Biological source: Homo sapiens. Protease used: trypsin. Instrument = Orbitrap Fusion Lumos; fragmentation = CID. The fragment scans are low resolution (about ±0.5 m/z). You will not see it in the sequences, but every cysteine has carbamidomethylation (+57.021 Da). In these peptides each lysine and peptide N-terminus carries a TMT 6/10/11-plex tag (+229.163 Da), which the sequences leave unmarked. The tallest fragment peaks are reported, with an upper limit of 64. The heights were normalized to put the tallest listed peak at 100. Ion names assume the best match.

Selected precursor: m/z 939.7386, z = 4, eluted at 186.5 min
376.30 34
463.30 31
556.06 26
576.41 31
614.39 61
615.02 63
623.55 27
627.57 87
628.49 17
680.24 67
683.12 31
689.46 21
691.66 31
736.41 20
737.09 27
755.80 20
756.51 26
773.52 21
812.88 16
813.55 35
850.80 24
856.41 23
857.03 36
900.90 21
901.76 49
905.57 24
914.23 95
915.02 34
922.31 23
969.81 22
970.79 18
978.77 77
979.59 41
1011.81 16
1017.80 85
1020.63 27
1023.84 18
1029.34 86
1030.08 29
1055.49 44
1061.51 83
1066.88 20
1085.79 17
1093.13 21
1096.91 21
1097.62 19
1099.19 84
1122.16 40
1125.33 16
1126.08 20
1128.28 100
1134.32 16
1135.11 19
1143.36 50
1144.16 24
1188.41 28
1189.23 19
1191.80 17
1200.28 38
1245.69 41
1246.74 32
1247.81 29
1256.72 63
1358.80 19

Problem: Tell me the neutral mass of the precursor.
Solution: 3754.925 Da = 4 × (m/z − 1.00728).

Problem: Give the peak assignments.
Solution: 376.30 (y1), 623.55 (b10(2+)), 627.57 (y3 or y9(2+)), 691.66 (y10(2+)), 773.52 (b5), 856.41 (y13(2+)), 900.90 (b15(2+)), 914.23 (y14(2+)), 978.77 (y15(2+)), 1029.34 (y16(2+)), 1066.88 (b18(2+)), 1085.79 (y17(2+)), 1143.36 (y18(2+)), 1188.41 (b20(2+)), 1245.69 (b10), 1246.74 (b10 13C), 1358.80 (b11)

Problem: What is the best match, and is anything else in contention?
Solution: IETSIGQSTVIIDLTEDSNEQPDSLVDHNK [firm]

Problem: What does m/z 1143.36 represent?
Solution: At m/z 1143.36: y18(2+), corresponding to the last 18 residues (DLTEDSNEQPDSLVDHNK), charge 2+.

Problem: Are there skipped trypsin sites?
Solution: Missed cleavages: none.

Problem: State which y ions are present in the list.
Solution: y1, y10, y13, y14, y15, y16, y17 and y18.